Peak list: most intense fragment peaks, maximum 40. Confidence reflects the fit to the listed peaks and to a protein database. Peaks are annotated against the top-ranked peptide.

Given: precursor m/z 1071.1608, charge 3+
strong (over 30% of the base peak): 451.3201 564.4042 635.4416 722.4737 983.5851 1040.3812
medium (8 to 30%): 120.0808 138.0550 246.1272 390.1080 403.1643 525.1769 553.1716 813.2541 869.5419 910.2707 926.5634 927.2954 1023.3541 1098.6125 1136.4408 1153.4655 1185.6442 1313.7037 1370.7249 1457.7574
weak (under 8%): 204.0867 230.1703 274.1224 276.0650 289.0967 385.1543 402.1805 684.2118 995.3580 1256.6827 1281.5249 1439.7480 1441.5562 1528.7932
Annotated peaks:
* 120.08 = imm. F
* 246.13 = internal-C(+57.02)I-CO
* 274.12 = internal-C(+57.02)I
* 276.07 = b2
* 289.10 = internal-QC(+57.02)
* 385.15 = internal-C(+57.02)IE-H2O
* 390.11 = b3
* 402.18 = internal-LQC(+57.02)
* 403.16 = internal-C(+57.02)IE
* 451.32 = y1
* 525.18 = a4
* 553.17 = b4
* 564.40 = y2
* 635.44 = y3
* 684.21 = b5
* 722.47 = y4
* 813.25 = b6
* 869.54 = y5
* 910.27 = b7-NH3
* 926.56 = y6
* 927.30 = b7
* 983.59 = y7
* 1023.35 = b8-NH3
* 1040.38 = b8
* 1098.61 = y8
* 1136.44 = b9-NH3
* 1153.47 = b9
* 1185.64 = y9
* 1256.68 = y10
* 1281.52 = b10
* 1313.70 = y11
* 1370.72 = y12
* 1439.75 = y13-H2O
* 1441.56 = b11
* 1457.76 = y13
* 1528.79 = y14
Call: C(+57.02)DNYMENLLQC(+57.02)IEASGGASDGGFSAIK(+304.21)
How sure: very strong
Also possible: -
Mods: carbamidomethylation on C1, carbamidomethylation on C11 and a TMTpro tag on K27
Molecular formula: C128[13C]7H212N34[15N]2O48S3
Share of listed intensity explained: 96%
Cleavages seen: 24 of 26
Protein: Proline dehydrogenase (Prodh, F1MAR6)
Species: Rattus norvegicus
Precursor neutral mass: 3210.461 Da
Residues the ladder does not order: C1-D2, I12-E13

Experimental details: Source species: Rattus norvegicus. Cleaved with trypsin. The spectra were recorded on Q Exactive HF.